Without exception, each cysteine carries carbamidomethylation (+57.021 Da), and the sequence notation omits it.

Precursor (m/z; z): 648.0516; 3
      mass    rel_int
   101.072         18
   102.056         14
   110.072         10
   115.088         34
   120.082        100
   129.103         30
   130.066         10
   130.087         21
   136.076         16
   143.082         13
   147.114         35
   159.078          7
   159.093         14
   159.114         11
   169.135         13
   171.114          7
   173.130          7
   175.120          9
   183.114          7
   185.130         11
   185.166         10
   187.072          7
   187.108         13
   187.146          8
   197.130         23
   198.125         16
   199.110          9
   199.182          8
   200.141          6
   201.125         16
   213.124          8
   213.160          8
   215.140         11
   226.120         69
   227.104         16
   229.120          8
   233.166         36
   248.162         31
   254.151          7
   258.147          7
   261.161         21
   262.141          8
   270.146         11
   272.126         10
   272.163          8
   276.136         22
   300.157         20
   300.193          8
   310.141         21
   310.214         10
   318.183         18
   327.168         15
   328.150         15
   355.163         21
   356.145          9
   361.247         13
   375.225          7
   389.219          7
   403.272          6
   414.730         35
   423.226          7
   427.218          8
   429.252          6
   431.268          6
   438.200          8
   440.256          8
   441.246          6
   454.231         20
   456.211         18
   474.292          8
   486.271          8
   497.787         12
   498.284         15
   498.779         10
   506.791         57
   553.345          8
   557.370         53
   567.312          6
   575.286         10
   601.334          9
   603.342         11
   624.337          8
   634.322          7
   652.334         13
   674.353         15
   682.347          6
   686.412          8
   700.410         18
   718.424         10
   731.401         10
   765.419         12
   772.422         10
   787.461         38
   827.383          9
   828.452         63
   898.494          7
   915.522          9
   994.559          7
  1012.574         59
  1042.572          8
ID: FLGLTSVLVPQTEPVITK (confident, 99%)
Elemental formula: C91H152N20O26
Calculated mass: 1941.1187 Da
Explained intensity: 47%
Cleavages seen: 12 of 17
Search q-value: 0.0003
Fragment annotation: imm. F (120.082); y9 (1012.574); y9^2+ (506.791); y5 (557.370); y7 (787.461); a2 (233.166); y1 (147.114); y2 (248.162); y1-18 (129.103); b2 (261.161); y1-17 (130.087); int. TEP-18 (310.141); int. PQTE (456.211); b7-18 (700.410); imm. Q (101.072); b3 (318.183); int. TEP (328.150); int. PQT (327.168); imm. E (102.056); y3 (361.247); int. PQTEPV (652.334); y9-18^2+ (497.787); b7 (718.424); int. LVP (310.214); b6-18 (601.334); y8 (915.522); int. TEPV (427.218); int. GLT (272.163); int. SVL (300.193); y6 (686.412); y9-18 (994.559); int. GLT-18 (254.151); y8-17 (898.494); b4 (431.268); a4 (403.272)

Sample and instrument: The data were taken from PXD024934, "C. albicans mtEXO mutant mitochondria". The sample originates from Candida albicans. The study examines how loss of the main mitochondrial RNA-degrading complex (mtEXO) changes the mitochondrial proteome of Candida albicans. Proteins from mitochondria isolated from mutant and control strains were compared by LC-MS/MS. Sample conditions: material: isolated mitochondria; extract: FASP trypsin digest. The proteins had been digested by trypsin. How were the spectra acquired? On LTQ Orbitrap Elite, using HCD.